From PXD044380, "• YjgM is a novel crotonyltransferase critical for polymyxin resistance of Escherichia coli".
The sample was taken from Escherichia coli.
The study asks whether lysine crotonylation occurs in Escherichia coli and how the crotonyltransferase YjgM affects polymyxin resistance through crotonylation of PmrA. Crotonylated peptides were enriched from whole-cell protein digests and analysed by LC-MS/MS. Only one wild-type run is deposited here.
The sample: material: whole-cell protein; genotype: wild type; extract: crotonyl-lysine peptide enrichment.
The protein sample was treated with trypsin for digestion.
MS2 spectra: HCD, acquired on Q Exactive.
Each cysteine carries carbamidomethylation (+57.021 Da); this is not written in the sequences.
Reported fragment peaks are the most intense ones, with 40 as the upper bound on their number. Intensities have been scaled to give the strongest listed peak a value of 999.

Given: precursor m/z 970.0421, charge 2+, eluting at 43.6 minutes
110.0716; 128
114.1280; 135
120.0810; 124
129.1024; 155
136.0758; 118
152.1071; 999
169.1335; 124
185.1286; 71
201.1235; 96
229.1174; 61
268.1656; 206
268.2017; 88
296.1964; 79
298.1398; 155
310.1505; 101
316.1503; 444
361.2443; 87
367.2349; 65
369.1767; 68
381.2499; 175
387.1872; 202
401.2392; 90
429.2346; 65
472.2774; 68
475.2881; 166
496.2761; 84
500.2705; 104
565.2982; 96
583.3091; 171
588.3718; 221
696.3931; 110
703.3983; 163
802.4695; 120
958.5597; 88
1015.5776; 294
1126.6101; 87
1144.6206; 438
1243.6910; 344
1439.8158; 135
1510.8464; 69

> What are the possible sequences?
LSDLAK(cr)VEGGVVDLNTLK
How sure: 0.99

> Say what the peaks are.
129.1024 y1-H2O, 185.1286 internal-LA, 201.1235 b2, 229.1174 internal-DL, 268.1656 internal-AK(cr), 268.2017 internal-K(cr)V-CO, 296.1964 internal-K(cr)V, 298.1398 b3-H2O, 316.1503 b3, 361.2443 y3, 367.2349 internal-AK(cr)V, 381.2499 internal-LAK(cr), 387.1872 internal-SDLA, 401.2392 a4, 429.2346 b4, 472.2774 a5, 475.2881 y4, 496.2761 internal-DLAK(cr), 500.2705 b5, 588.3718 y5, 696.3931 b6, 703.3983 y6, 802.4695 y7, 958.5597 y9, 1015.5776 y10, 1126.6101 y11-H2O, 1144.6206 y11, 1243.6910 y12, 1439.8158 y13, 1510.8464 y14